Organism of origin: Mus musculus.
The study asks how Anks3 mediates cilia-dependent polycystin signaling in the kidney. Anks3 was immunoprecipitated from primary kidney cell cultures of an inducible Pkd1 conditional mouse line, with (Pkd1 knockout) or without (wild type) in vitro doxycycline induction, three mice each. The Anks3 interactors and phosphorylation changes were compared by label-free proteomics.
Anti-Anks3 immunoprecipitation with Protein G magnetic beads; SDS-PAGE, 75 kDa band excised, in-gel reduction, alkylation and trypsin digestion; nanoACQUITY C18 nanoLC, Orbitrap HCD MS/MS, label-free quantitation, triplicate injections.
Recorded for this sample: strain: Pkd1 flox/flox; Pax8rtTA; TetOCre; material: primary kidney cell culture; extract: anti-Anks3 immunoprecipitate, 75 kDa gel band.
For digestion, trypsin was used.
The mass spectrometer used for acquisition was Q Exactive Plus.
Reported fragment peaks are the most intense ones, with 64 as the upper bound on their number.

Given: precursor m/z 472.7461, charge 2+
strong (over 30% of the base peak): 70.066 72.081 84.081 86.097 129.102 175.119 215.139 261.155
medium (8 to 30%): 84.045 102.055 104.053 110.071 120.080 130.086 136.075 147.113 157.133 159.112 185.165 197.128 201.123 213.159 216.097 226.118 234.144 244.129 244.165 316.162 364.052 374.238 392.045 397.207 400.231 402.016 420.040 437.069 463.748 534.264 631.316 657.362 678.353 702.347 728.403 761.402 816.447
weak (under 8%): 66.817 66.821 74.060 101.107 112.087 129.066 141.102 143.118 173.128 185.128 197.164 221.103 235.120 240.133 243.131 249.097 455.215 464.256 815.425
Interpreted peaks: y1+ at 147.113, y2+ at 234.144, y3+ at 397.207, y4+ at 534.264, y5+ at 631.316, y5++ at 316.162, y6+ at 702.347, y7+ at 815.425, b2+ at 243.131, y1-H2O+ at 129.102, y1-NH3+ at 130.086, a1+ at 102.055, a2+ at 215.139, immonium P at 70.066, immonium E-H2O at 84.045, immonium K-NH3 at 84.081, immonium L/I at 86.097, immonium K at 101.107, immonium H at 110.071, immonium Y at 136.075
Call: ELAPHYSK, confident, 99%
Calculated mass: 943.4763 Da
Explained intensity: 52%
Organism: Mus musculus
Order not fixed by the main ion series: none